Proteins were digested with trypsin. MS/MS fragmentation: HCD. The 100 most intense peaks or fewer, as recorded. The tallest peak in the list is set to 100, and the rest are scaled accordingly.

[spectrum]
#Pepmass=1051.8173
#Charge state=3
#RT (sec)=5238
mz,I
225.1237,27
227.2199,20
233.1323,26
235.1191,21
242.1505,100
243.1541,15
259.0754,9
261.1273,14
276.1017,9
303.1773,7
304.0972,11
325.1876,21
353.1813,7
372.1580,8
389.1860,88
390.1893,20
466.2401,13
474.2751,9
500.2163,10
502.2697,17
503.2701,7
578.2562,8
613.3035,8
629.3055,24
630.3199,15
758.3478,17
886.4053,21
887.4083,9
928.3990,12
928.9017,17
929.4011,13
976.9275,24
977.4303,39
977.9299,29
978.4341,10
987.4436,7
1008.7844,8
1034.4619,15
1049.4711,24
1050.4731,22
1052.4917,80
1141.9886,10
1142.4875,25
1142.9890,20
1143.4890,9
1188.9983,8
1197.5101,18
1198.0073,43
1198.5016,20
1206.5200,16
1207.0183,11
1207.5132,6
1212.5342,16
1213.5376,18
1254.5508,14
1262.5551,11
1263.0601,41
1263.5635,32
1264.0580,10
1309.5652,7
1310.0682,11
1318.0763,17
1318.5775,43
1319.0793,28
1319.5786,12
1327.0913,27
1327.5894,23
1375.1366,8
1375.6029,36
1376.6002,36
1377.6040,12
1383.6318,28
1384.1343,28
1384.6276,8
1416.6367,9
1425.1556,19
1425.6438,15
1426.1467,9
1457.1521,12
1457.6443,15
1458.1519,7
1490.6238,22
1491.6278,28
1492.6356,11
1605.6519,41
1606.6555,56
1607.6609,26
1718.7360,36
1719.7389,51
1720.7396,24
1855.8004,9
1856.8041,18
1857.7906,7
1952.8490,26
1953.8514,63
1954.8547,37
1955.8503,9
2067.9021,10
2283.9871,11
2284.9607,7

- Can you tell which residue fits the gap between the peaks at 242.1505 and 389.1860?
  Difference 147.0355, in line with methionine (M) with oxidation (residue mass 147.0354).

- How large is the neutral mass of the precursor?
  Take the m/z, subtract 1.00728, multiply what remains by 3, and you get 3152.430 Da.

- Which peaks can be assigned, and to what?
  y2 at 303.1773, y3 at 466.2401, y4 at 629.3055, y5 at 758.3478, y6 at 886.4053, y7 at 1049.4711, y8 at 1212.5342, y9 at 1375.6029, y10 at 1490.6238, y11 at 1605.6519, y12 at 1718.7360, y13 at 1855.8004, y13^2+ at 928.3990, y14 at 1952.8490, y14^2+ at 976.9275, y17^2+ at 1141.9886, y19^2+ at 1262.5551, b2 at 242.1505, b3 at 389.1860, b4 at 502.2697, b20^2+ at 1263.0601, y18-NH3^2+ at 1197.5101, y20-NH3^2+ at 1318.0763, b2-NH3 at 225.1237, b3-CH4SO at 325.1876, b3-NH3 at 372.1580, b5-NH3 at 613.3035, b20-NH3^2+ at 1254.5508, a4 at 474.2751, int M[Oxidation]I-CO at 233.1323, int PH at 235.1191, int M[Oxidation]I at 261.1273, int QM[Oxidation] at 276.1017, int PHLDD at 578.2562, b2 iso1 at 243.1541, b3 iso1 at 390.1893, b4 iso1 at 503.2701, y6 iso1 at 887.4083, y13^2+ iso1 at 928.9017, y13^2+ iso2 at 929.4011, y14^2+ iso1 at 977.4303, y14^2+ iso2 at 977.9299, y14^2+ iso3 at 978.4341, y7 iso1 at 1050.4731, y17^2+ iso1 at 1142.4875, y17^2+ iso2 at 1142.9890, y17^2+ iso3 at 1143.4890, y18-NH3^2+ iso1 at 1198.0073, y18-NH3^2+ iso2 at 1198.5016, y8 iso1 at 1213.5376, b20^2+ iso1 at 1263.5635, b20^2+ iso2 at 1264.0580, y20-NH3^2+ iso1 at 1318.5775, y20-NH3^2+ iso2 at 1319.0793, y20-NH3^2+ iso3 at 1319.5786, y9 iso1 at 1376.6002, y9 iso2 at 1377.6040, y10 iso1 at 1491.6278, y10 iso2 at 1492.6356, y11 iso1 at 1606.6555, y11 iso2 at 1607.6609, y12 iso1 at 1719.7389, y12 iso2 at 1720.7396, y13 iso1 at 1856.8041

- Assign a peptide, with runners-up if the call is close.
  LQM[Oxidation]IQLQSENPHLDDYYYQEYYQR
Estimated confidence: 0.99

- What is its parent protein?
  PAT1 homolog 2 (patl2, E7FAC4), residues 370 to 393.

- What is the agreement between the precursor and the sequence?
  The error is +3.6 ppm, given a calculated m/z of 1051.8135.